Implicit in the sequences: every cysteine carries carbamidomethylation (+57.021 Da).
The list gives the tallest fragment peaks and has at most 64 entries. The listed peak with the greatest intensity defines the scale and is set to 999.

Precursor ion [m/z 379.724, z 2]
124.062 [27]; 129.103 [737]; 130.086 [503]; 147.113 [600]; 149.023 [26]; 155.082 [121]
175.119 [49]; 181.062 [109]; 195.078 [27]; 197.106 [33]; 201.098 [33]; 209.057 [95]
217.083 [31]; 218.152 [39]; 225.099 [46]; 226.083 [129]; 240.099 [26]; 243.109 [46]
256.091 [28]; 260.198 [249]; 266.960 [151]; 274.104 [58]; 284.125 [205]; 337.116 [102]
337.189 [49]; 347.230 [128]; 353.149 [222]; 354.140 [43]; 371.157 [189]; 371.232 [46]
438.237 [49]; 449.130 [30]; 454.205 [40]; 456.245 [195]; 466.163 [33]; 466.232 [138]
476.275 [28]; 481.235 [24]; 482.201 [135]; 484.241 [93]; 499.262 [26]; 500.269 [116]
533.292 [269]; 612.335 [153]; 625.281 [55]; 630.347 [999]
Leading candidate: KPGESLK
ID confidence: 99%
Modifications: none | Calculated mass: 757.4334 Da | Bonds covered: 6 of 6 | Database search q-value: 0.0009 | Source protein: Immunoglobulin heavy variable 5-51 (IGHV5-51, A0A0C4DH38) | Organism: Homo sapiens | Precursor neutral mass: 757.433 Da
Peak identities:
129.103: y1-H2O
130.086: y1-NH3
147.113: y1
155.082: int. PG
217.083: int. ES
256.091: int. GES-H2O
260.198: y2
274.104: int. GES
284.125: int. PGE
347.230: y3
371.157: int. PGES
476.275: y4
481.235: b5-H2O
484.241: int. PGESL
533.292: y5
612.335: b6
630.347: y6

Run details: Sample: Homo sapiens. Sample details: material: serum; clinical group: HLA-conferred type 1 diabetes risk. Protease: trypsin. Mass spectrometer: Q Exactive HF. Fragmentation method: HCD.